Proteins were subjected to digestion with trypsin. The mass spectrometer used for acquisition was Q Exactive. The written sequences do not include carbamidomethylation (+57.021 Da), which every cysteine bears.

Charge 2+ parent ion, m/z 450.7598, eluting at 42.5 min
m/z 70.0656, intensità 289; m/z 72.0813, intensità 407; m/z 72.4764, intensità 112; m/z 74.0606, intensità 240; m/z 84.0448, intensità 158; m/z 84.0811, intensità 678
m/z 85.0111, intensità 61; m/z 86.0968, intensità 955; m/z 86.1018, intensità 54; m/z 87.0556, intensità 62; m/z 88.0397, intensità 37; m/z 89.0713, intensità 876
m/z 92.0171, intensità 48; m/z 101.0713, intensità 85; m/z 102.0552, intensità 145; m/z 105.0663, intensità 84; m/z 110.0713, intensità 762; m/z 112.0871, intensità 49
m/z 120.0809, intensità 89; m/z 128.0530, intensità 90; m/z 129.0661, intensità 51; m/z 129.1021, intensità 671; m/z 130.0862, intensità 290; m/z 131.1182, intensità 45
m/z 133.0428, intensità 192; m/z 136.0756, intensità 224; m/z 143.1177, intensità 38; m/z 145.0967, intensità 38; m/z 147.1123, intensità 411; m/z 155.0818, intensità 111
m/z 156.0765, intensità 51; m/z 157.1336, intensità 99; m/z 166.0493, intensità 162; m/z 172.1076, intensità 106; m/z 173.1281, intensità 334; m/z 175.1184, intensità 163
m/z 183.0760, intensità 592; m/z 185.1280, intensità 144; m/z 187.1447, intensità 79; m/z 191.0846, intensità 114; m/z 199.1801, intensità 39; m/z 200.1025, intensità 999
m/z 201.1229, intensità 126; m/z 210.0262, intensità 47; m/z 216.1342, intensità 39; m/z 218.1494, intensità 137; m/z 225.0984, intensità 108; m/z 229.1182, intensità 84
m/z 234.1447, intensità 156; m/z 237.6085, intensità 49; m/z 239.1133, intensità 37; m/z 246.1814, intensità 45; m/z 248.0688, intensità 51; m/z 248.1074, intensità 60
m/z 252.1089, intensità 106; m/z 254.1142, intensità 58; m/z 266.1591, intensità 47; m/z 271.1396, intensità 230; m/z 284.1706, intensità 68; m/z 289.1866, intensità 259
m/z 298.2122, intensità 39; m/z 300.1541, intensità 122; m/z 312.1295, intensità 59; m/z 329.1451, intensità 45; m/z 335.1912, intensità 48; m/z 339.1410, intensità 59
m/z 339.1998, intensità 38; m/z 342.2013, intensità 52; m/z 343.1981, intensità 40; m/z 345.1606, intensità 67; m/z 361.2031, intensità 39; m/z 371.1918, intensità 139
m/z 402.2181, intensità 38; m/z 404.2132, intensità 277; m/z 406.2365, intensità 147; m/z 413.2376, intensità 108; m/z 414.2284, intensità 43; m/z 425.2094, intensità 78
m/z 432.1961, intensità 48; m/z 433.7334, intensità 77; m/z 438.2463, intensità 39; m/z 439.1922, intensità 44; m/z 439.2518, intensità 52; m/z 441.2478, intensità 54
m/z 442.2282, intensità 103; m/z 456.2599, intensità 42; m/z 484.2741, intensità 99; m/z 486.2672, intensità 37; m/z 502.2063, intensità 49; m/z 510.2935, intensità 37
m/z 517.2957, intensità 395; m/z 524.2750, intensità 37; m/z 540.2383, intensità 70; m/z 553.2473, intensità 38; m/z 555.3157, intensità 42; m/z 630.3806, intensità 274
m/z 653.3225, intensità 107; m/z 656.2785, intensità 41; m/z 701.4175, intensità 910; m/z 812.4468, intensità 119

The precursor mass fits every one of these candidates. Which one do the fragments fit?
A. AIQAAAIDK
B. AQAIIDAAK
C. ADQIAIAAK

Choose B, AQAIIDAAK.

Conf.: 0.99
Ion assignments: 147.1123 -> y1; 218.1494 -> y2; 289.1866 -> y3; 404.2132 -> y4; 517.2957 -> y5; 630.3806 -> y6; 701.4175 -> y7; 200.1025 -> b2; 271.1396 -> b3; 129.1021 -> y1-H2O; 130.0862 -> y1-NH3; 201.1229 -> y2-NH3; 812.4468 -> y8-NH3; 406.2365 -> y8-H2O++; 183.0760 -> b2-NH3; 254.1142 -> b3-NH3; 172.1076 -> a2; 298.2122 -> int(AII); 300.1541 -> int(IDA); 342.2013 -> int(IID); 371.1918 -> int(IDAA); 413.2376 -> int(AIID); 84.0448 -> imm Q-NH3; 84.0811 -> imm K-NH3; 86.0968 -> imm L/I; 88.0397 -> imm D; 101.0713 -> imm Q